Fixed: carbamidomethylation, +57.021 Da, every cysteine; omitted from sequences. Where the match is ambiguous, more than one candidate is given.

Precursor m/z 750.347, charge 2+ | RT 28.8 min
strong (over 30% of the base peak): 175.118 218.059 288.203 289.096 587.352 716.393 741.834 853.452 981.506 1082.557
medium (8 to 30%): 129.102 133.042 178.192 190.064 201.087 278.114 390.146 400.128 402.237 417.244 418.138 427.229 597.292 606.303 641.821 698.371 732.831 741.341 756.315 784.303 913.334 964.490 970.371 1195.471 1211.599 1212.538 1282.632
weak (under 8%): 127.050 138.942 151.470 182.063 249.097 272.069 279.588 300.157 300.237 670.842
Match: CGAETQHEGLELR (0.99)
PTMs: only the fixed ones | Elemental formula: C60H98N20O23S | Theoretical neutral mass: 1498.6834 Da | Explained intensity: 84% | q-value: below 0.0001 | Protein match: Guanine nucleotide-exchange factor SEC12 (PREB, Q9HCU5) | Observed mass: 1498.679 Da
Fragment ions:
175.118	y1+
288.203	y2+
417.244	y3+
587.352	y5+
716.393	y6+
853.452	y7+
427.229	y7++
981.506	y8+
1082.557	y9+
1211.599	y10+
606.303	y10++
1282.632	y11+
641.821	y11++
218.059	b2+
289.096	b3+
418.138	b4+
784.303	b7+
970.371	b9+
964.490	y8-NH3+
597.292	y10-H2O++
400.128	b4-H2O+
1195.471	b11-NH3+
133.042	a1+
190.064	a2+
390.146	a4+
741.341	prec-H2O++
741.834	prec-NH3++
201.087	AE internal
300.157	EGL internal

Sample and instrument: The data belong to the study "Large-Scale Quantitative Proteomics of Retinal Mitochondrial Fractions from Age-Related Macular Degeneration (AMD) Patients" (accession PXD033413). The sample under study is from Homo sapiens. Experimental condition: material: retinal pigment epithelium, organelle-enriched fraction; clinical group: early AMD (Minnesota Grading System stage 2). The protease used was trypsin. Which instrument? Orbitrap Fusion Lumos.